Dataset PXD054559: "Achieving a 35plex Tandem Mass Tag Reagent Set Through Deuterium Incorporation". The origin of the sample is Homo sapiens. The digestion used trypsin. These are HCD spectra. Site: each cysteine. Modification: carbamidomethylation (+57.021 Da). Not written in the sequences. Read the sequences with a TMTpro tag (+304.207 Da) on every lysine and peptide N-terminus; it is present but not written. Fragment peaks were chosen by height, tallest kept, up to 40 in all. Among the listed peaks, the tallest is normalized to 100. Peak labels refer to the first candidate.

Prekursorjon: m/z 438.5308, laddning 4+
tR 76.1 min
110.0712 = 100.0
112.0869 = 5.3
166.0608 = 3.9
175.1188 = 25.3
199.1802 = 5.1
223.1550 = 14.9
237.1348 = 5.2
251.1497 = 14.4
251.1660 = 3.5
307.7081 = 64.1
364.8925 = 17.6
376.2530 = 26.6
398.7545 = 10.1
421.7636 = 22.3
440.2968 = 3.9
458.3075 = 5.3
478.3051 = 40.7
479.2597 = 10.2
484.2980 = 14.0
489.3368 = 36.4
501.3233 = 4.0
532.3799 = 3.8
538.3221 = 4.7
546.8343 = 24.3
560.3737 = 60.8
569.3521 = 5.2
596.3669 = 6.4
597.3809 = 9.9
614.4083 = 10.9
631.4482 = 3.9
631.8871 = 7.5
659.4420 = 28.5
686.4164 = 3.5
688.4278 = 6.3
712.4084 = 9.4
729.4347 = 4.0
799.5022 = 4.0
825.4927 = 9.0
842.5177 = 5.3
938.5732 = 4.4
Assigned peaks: 110.0712 -> immonium H, 307.7081 -> y5++, 560.3737 -> b3, 478.3051 -> y8++, 489.3368 -> b2, 659.4420 -> b4, 376.2530 -> b1, 175.1188 -> y1, 546.8343 -> y9++, 421.7636 -> y7++, 364.8925 -> y9+++, 223.1550 -> int(HL-CO), 251.1497 -> int(HL), 484.2980 -> y4-NH3, 614.4083 -> y5, 479.2597 -> int(HLLD), 398.7545 -> b5++, 597.3809 -> y5-NH3, 712.4084 -> y6-NH3, 825.4927 -> y7-NH3, 631.8871 -> y11++, 596.3669 -> y10++, 688.4278 -> y12++, 842.5177 -> y7, 112.0869 -> immonium R-NH3, 237.1348 -> int(VH), 569.3521 -> b8++, 538.3221 -> y9-NH3++, 938.5732 -> y8-NH3, 501.3233 -> y4, 729.4347 -> y6, 440.2968 -> int(LGLR), 631.4482 -> a4, 532.3799 -> a3, 251.1660 -> y4++
Hits: {"ALAVHLLDLGLRR": "high"}
PTMs: only the fixed ones | Theoretical neutral mass: 1750.0902 Da | Share of listed intensity explained: 97% | Bonds covered: 10 of 12 | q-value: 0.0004 | Protein match: Dynein axonemal assembly factor 5 (DNAAF5, Q86Y56) | Position in protein: 94-106 | Order not fixed by the main ion series: G10-R12